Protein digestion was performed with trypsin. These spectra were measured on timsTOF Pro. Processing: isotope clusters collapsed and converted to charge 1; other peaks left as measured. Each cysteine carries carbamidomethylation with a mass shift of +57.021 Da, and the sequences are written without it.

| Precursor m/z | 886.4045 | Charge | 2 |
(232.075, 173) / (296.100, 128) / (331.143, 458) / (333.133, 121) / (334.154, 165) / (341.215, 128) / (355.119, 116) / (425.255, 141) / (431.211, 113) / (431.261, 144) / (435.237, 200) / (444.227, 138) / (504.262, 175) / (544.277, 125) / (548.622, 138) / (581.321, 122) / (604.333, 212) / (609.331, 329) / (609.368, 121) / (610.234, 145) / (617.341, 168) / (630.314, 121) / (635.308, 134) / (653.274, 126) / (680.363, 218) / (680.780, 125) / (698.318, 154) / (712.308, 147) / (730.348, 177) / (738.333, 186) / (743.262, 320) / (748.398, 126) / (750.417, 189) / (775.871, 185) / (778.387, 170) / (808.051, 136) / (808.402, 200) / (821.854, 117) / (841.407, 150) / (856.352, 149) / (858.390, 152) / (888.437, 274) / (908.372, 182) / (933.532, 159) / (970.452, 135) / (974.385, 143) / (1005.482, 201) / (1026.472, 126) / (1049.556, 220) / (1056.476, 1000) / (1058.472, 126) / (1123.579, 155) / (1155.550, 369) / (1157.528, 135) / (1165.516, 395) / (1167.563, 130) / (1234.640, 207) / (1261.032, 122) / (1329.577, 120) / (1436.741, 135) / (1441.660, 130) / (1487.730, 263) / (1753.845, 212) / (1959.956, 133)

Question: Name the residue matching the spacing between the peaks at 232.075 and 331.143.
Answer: Delta = 99.068; match: valine (V) (residue mass 99.068).

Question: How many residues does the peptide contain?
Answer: 13 residues.

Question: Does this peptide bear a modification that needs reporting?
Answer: No, nothing to report.

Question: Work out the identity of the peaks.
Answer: 1005.482 (y7), 1165.516 (y8), 1441.660 (y10), 232.075 (b2), 331.143 (b3), 444.227 (b4)

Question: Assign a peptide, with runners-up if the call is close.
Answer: CAVLYCFQCFLYK 99%

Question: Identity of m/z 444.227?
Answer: m/z 444.227, ion b4, the first 4 residues (CAVL), charge 1+.

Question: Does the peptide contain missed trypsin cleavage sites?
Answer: No missed cleavages.

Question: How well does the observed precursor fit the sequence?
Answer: From the calculated m/z, 886.4039, an error of +0.7 ppm follows.

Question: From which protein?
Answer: General vesicular transport factor p115 (Uso1, Q9Z1Z0), residues 383 to 395.